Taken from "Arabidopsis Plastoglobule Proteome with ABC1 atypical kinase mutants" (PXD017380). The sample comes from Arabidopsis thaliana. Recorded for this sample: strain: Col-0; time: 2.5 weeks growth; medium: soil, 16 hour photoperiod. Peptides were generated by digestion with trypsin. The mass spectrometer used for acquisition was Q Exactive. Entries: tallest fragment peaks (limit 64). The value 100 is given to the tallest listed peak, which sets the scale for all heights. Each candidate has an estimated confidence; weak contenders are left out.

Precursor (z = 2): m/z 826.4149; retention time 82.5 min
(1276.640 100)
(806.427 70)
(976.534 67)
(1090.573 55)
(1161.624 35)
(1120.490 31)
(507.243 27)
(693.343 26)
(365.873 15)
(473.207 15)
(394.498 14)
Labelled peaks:
b4-H2O: 473.207
y5: 507.243
y7: 693.343
y8: 806.427
y10: 976.534
y11: 1090.573
y12: 1161.624
y13: 1276.640
Sequence: FDIDANGILSVSASDK, probability 0.90
Mods: none; Calculated monoisotopic mass: 1650.8101 Da; Precursor error: +3.1 ppm; Cleavages seen: 7 of 15; Measured neutral mass: 1650.815 Da